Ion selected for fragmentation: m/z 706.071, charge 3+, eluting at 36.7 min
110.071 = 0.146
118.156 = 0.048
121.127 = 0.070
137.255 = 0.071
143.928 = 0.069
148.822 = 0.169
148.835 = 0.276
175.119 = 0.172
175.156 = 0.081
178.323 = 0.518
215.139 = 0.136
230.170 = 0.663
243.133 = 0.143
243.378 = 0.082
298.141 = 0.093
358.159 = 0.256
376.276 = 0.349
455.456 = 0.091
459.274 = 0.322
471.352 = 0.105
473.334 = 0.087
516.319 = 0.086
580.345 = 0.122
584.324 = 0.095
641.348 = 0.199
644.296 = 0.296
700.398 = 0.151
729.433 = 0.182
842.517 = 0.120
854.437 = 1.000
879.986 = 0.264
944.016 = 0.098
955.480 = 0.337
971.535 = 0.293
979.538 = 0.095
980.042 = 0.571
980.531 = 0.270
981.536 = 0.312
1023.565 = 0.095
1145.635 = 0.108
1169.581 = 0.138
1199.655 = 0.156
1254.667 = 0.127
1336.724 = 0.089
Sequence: K[TMT6plex]LEELELDEQQRK[TMT6plex] (85%)
Elemental formula: C86[13C]8H160N22[15N]2O30; Calculated mass: 2115.1941 Da; Cleavages seen: 7 of 12; Source protein: Dual specificity mitogen-activated protein kinase kinase 1 (MAP2K1, Q02750); Residues: 36-48; Species: Homo sapiens; Order not shown by the fragments: L7-D8, E9-R12
Peak labels:
110.071 = 0.146 [none]
118.156 = 0.048 [none]
121.127 = 0.070 [none]
137.255 = 0.071 [none]
143.928 = 0.069 [none]
148.822 = 0.169 [none]
148.835 = 0.276 [none]
175.119 = 0.172 [none]
175.156 = 0.081 [none]
178.323 = 0.518 [none]
215.139 = 0.136 [none]
230.170 = 0.663 [whole tag]
243.133 = 0.143 [none]
243.378 = 0.082 [none]
298.141 = 0.093 [none]
358.159 = 0.256 [none]
376.276 = 0.349 [y1]
455.456 = 0.091 [none]
459.274 = 0.322 [y5(2+)]
471.352 = 0.105 [b2]
473.334 = 0.087 [none]
516.319 = 0.086 [none]
580.345 = 0.122 [none]
584.324 = 0.095 [none]
641.348 = 0.199 [none]
644.296 = 0.296 [none]
700.398 = 0.151 [precursor-NH3(3+)]
729.433 = 0.182 [b4]
842.517 = 0.120 [b5]
854.437 = 1.000 [none]
879.986 = 0.264 [y12(2+)]
944.016 = 0.098 [none]
955.480 = 0.337 [none]
971.535 = 0.293 [none]
979.538 = 0.095 [none]
980.042 = 0.571 [none]
980.531 = 0.270 [none]
981.536 = 0.312 [none]
1023.565 = 0.095 [none]
1145.635 = 0.108 [y7]
1169.581 = 0.138 [none]
1199.655 = 0.156 [b8]
1254.667 = 0.127 [none]
1336.724 = 0.089 [none]

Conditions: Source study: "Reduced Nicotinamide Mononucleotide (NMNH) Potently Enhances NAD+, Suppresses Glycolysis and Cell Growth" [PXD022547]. The sample was taken from Homo sapiens. Sample conditions: material: cultured cells. Proteins were subjected to digestion with trypsin. Setup: Orbitrap Fusion Lumos, HCD.